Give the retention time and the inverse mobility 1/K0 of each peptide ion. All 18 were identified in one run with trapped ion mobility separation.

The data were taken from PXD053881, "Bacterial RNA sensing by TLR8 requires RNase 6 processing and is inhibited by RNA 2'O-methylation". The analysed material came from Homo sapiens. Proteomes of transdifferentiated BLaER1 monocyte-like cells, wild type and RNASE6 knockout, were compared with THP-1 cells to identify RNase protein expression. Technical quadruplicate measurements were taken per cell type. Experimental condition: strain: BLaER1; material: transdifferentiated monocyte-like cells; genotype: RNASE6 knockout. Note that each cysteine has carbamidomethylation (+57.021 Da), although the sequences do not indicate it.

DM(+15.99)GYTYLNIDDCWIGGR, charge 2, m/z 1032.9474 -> 1/K0 1.154, RT 82.1 min
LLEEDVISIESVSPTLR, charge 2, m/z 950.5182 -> 1/K0 1.130, RT 81.2 min
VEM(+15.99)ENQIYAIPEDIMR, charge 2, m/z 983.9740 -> 1/K0 1.128, RT 76.4 min
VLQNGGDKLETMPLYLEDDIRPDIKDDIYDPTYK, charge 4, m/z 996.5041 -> 1/K0 1.069, RT 80.6 min
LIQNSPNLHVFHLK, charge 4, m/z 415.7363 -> 1/K0 0.736, RT 47.0 min
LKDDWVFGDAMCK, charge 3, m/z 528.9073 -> 1/K0 0.766, RT 61.5 min
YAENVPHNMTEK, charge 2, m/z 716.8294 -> 1/K0 0.972, RT 14.6 min
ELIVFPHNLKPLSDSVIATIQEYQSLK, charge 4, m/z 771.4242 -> 1/K0 0.896, RT 90.3 min
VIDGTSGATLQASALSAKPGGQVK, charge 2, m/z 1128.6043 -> 1/K0 1.380, RT 44.1 min
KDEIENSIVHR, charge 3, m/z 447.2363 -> 1/K0 0.734, RT 14.6 min
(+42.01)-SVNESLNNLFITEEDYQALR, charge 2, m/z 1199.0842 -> 1/K0 1.275, RT 85.8 min
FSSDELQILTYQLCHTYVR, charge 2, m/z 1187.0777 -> 1/K0 1.302, RT 86.0 min
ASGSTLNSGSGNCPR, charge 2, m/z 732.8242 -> 1/K0 0.965, RT 7.3 min
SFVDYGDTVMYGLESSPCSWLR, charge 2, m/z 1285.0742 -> 1/K0 1.292, RT 90.0 min
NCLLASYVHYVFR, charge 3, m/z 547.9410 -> 1/K0 0.844, RT 79.3 min
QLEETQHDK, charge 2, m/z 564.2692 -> 1/K0 0.883, RT 10.1 min
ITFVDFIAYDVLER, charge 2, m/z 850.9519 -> 1/K0 1.082, RT 94.3 min
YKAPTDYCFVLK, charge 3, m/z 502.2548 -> 1/K0 0.825, RT 52.6 min